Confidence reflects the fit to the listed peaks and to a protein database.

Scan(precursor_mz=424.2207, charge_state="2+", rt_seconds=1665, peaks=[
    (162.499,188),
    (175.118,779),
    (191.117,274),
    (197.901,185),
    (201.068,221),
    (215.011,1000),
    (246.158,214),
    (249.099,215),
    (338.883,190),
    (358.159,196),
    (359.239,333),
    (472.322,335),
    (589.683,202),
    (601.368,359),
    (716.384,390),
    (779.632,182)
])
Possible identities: {"MDEILAR": "about even", "MDELLAR": "less likely"}
Leucine and isoleucine cannot be told apart here.
Matched peaks (top candidate):
* 175.118 = y(1)
* 246.158 = y(2)
* 358.159 = internal-DEI
* 359.239 = y(3)
* 472.322 = y(4)
* 601.368 = y(5)
* 716.384 = y(6)

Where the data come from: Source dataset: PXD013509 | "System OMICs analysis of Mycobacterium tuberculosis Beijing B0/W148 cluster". This one is from Mycobacterium tuberculosis. The sample: material: cells; medium: Middlebrook 7H9 with OADC; extract: whole-cell lysate, in-gel trypsin digest. Protease: trypsin. Spectra from Q Exactive.